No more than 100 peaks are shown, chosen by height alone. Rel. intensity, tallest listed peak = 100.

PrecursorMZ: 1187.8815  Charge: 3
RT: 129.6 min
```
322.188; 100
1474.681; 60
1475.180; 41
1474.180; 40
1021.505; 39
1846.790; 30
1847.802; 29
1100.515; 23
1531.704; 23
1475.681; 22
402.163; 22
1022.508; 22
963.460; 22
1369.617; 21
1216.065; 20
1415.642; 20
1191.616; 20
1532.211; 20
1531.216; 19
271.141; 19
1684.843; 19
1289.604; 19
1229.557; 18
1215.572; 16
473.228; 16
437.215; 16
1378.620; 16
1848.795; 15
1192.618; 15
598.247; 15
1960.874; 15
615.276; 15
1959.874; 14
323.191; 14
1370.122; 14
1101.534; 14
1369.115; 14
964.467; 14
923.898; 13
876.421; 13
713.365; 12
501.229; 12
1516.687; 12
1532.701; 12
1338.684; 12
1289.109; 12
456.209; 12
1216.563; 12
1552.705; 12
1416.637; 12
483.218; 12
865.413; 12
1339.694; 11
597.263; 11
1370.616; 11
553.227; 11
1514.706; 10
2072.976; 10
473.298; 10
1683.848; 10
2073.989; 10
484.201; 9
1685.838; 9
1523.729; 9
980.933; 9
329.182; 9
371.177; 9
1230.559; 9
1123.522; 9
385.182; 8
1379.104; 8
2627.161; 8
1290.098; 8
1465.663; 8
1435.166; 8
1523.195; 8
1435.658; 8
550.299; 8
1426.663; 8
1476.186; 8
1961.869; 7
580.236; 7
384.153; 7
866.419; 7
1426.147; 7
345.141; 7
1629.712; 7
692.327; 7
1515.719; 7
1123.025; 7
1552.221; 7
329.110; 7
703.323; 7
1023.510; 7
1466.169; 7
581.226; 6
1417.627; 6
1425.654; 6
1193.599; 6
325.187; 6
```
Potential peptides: {"TENGVNPLC[Carbamidomethyl]FGQTALLGC[Carbamidomethyl]DVWEHSYYIDFR": 0.99}
Elemental formula: C159H229N41O49S2; Theoretical neutral mass: 3560.6129 Da; Mass error: +2.7 ppm; Matched intensity: 72%; Protein match: Superoxide dismutase (Pden_0518, A1AZD6); Species: Paracoccus denitrificans; Observed mass: 3560.623 Da
Peaks accounted for:
322.19 → y2
437.22 → y3
550.30 → y4
713.37 → y5
876.42 → y6
963.46 → y7
1100.52 → y8
1229.56 → y9
1415.64 → y10
1514.71 → y11
1846.79 → y14
923.90 → y14^2+
1959.87 → y15
2072.98 → y16
1123.03 → y18^2+
1215.57 → y20^2+
1289.11 → y21^2+
1369.12 → y22^2+
1425.65 → y23^2+
1474.18 → y24^2+
1531.22 → y25^2+
345.14 → b3
402.16 → b4
501.23 → b5
615.28 → b6
473.23 → y7-H2O^2+
1465.66 → y24-NH3^2+
384.15 → b4-H2O
483.22 → b5-H2O
484.20 → b5-NH3
597.26 → b6-H2O
598.25 → b6-NH3
271.14 → int(NGV)
325.19 → int(NPL)
371.18 → int(PLC[Carbamidomethyl])
385.18 → int(NGVN)
703.32 → int(PLC[Carbamidomethyl]FGQ)
323.19 → y2 isotope
964.47 → y7 isotope
1123.52 → y18^2+ isotope
1216.07 → y20^2+ isotope
1216.56 → y20^2+ 2nd isotope
1230.56 → y9 isotope
1289.60 → y21^2+ isotope
1290.10 → y21^2+ 2nd isotope
1369.62 → y22^2+ isotope
1370.12 → y22^2+ 2nd isotope
1370.62 → y22^2+ 3rd isotope
1416.64 → y10 isotope
1426.15 → y23^2+ isotope
1466.17 → y24-NH3^2+ isotope
1474.68 → y24^2+ isotope
1475.18 → y24^2+ 2nd isotope
1475.68 → y24^2+ 3rd isotope
1515.72 → y11 isotope
1531.70 → y25^2+ isotope
1532.21 → y25^2+ 2nd isotope
1532.70 → y25^2+ 3rd isotope
1847.80 → y14 isotope
1848.80 → y14 2nd isotope
1960.87 → y15 isotope
1961.87 → y15 2nd isotope
2073.99 → y16 isotope
Probable co-eluting peptide: TNLEAYIANNDRDSNETDNAFGIGVNYDLGGAR [z=3] - b3 329.18, b6 692.33, y8 865.41, y10 1021.51, y12 1191.62, y13 1338.68

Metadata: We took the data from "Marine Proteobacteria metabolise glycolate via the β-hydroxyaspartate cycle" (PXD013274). Origin (species): Paracoccus denitrificans PD1222. Conditions of this sample: strain: PD1222; material: cells; time: mid-exponential phase; extract: SDS lysate, tryptic peptides (SP3). The sample was digested using trypsin. Instrument used: Q Exactive.